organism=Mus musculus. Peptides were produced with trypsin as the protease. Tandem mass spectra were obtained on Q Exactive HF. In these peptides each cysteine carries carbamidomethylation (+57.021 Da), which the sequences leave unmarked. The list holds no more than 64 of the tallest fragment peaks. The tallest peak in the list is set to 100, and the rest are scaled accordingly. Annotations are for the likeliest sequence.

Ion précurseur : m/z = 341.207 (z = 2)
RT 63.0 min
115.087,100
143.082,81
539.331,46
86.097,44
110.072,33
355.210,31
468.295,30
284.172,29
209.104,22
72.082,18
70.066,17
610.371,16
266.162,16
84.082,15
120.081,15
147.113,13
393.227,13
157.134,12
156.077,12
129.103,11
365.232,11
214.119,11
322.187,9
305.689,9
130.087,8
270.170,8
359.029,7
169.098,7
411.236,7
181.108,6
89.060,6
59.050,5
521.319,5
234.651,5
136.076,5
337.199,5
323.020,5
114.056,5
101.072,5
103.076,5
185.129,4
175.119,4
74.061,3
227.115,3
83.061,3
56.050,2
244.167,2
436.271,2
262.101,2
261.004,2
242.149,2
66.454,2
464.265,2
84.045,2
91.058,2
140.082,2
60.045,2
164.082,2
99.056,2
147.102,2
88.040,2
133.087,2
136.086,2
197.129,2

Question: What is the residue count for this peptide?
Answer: The peptide is 7 residues long.

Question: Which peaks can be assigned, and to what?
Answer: 147.113 (y1 +K), 284.172 (y2 +H), 355.210 (y3 +A), 468.295 (y4 +L), 234.651 (y4(2+)), 539.331 (y5 +A), 270.170 (y5(2+)), 610.371 (y6 +A), 305.689 (y6(2+)), 143.082 (b2 +AA), 214.119 (b3 +A), 129.103 (y1-H2O), 130.087 (y1-NH3), 266.162 (y2-H2O), 337.199 (y3-H2O), 115.087 (a2), 157.134 (int. AL-CO), 181.108 (int. AH-CO), 185.129 (int. AL), 209.104 (int. AH), 322.187 (int. LAH), 393.227 (int. ALAH), 84.082 (Imm-K-NH3), 86.097 (Imm-L/I), 110.072 (Imm-H)

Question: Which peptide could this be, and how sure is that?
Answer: AAALAHK
Est. probability: 99%

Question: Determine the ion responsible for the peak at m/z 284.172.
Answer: mz=284.172; ion=y2; description=the last 2 residues (HK), charge 1+

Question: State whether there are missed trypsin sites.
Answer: None.

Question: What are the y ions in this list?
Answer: y1, y2, y3, y4, y5 and y6.

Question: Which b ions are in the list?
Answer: b2 and b3.